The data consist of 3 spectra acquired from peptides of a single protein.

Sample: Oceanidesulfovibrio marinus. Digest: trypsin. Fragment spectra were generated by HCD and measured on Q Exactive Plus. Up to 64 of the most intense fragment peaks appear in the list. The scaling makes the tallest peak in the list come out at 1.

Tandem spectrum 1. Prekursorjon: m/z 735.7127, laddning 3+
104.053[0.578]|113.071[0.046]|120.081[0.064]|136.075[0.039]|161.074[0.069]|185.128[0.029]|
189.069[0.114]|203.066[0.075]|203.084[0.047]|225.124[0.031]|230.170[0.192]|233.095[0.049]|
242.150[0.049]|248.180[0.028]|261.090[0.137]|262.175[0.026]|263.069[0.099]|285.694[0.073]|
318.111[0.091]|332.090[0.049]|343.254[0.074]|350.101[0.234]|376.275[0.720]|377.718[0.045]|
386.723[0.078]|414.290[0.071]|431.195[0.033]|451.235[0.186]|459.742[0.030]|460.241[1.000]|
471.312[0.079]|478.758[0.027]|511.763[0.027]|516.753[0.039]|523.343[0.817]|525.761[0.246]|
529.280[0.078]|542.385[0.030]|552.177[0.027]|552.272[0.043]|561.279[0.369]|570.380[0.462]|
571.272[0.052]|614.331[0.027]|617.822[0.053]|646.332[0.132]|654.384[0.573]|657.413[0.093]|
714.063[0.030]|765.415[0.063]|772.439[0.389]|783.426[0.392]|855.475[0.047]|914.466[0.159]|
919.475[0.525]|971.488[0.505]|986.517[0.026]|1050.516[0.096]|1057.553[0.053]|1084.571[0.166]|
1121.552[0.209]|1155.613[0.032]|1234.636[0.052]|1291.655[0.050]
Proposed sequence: [TMT6plex]-IAGVSDM[Oxidation]MALGMEMFK[TMT6plex]
Estimated confidence: confident, 99%
Peak annotations: 523.343 (y2) | 376.275 (y1) | 104.053 (immonium M) | 654.384 (y3) | 919.475 (b7) | 971.488 (y6) | 570.380 (b4) | 783.426 (y4) | 772.439 (b6) | 350.101 (int SDM[Oxidation]) | 1121.552 (b9) | 230.170 (cleaved tag) | 1084.571 (y7) | 914.466 (y5) | 261.090 (int ME) | 189.069 (int GM) | 263.069 (int DM[Oxidation]) | 1050.516 (b8) | 657.413 (b5) | 318.111 (int GME) | 471.312 (b3) | 203.066 (int SD) | 343.254 (b1) | 414.290 (b2) | 161.074 (int GM-28) | 120.081 (immonium F) | 765.415 (y4-18) | 1057.553 (b9-64) | 1234.636 (b10) | 1291.655 (b11) | 332.090 (int SDM[Oxidation]-18) | 242.150 (int ALG) | 233.095 (int ME-28) | 203.084 (int MA) | 855.475 (b7-64) | 431.195 (int LGME) | 1155.613 (y8) | 542.385 (a4) | 185.128 (int AL) | 986.517 (b8-64) | 262.175 (y2^2+)

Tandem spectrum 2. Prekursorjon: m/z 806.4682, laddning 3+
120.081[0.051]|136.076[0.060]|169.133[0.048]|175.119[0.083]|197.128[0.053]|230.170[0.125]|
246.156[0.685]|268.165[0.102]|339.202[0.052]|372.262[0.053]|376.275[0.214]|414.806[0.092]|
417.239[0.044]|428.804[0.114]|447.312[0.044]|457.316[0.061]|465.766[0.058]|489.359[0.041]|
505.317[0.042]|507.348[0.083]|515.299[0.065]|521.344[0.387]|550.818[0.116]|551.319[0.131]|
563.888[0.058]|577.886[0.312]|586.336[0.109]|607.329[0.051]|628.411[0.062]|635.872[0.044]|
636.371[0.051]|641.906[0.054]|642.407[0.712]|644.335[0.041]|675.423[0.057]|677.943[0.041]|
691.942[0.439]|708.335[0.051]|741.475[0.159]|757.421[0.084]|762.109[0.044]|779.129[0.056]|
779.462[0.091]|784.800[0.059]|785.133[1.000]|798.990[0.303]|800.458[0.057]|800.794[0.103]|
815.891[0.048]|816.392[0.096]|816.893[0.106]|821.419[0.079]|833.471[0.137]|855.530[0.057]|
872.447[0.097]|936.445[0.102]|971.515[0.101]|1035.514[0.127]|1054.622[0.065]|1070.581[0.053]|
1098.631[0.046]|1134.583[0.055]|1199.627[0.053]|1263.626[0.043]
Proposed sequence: [TMT6plex]-K[TMT6plex]VGIGQLEVVDLSM[Oxidation]LDAR
Estimated confidence: confident, 99%
Peak annotations: 785.133 (precursor-64^3+) | 642.407 (b8^2+) | 246.156 (y2) | 691.942 (b9^2+) | 521.344 (b6^2+) | 577.886 (b7^2+) | 798.990 (b11^2+) | 741.475 (b10^2+) | 1035.514 (y9) | 230.170 (cleaved tag) | 428.804 (b4^2+) | 800.794 (precursor-17^3+) | 936.445 (y8) | 971.515 (y9-64) | 872.447 (y8-64) | 757.421 (y7-64) | 175.119 (y1) | 821.419 (y7) | 457.316 (b5^2+) | 855.530 (b12^2+) | 800.458 (precursor-18^3+) | 1134.583 (y10) | 372.262 (b3^2+) | 1070.581 (y10-64) | 1199.627 (y11-64) | 708.335 (y6) | 1263.626 (y11) | 644.335 (y6-64)

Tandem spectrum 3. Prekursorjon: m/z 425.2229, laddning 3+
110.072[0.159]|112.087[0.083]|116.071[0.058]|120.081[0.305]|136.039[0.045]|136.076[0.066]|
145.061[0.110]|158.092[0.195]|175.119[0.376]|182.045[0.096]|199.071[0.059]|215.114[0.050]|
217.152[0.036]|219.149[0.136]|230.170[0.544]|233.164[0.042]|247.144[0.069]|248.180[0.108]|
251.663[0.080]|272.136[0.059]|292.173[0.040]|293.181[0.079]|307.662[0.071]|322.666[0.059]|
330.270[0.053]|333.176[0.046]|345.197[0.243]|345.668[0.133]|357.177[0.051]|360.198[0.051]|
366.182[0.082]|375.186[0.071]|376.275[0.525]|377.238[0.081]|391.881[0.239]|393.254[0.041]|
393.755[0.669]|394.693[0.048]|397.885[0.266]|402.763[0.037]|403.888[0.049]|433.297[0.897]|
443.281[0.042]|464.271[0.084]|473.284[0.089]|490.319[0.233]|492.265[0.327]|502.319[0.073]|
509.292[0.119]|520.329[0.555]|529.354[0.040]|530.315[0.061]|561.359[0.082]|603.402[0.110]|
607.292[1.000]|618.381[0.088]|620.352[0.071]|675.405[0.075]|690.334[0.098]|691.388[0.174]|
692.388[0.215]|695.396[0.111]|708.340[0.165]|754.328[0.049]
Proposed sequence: [TMT6plex]-DFDM[Oxidation]SGK[TMT6plex]
Estimated confidence: confident, 99%
Peak annotations: 607.292 (b3) | 433.297 (y2) | 520.329 (y3) | 230.170 (cleaved tag) | 376.275 (y1) | 492.265 (b2) | 120.081 (immonium F) | 345.197 (b1) | 145.061 (int SG) | 464.271 (a2) | 251.663 (y3-18^2+) | 502.319 (y3-18) | 403.888 (precursor-64^3+) | 754.328 (b4) | 217.152 (y2^2+)

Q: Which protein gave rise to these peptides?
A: inorganic diphosphatase (DQK91_20870, A0A6M4XCM7).

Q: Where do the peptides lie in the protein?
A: IAGVSDMMALGMEMFK (169-184), DFDMSGK (204-210), KVGIGQLEVVDLSMLDAR (211-228).

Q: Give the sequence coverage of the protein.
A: 13% coverage, from 41 of 306 residues.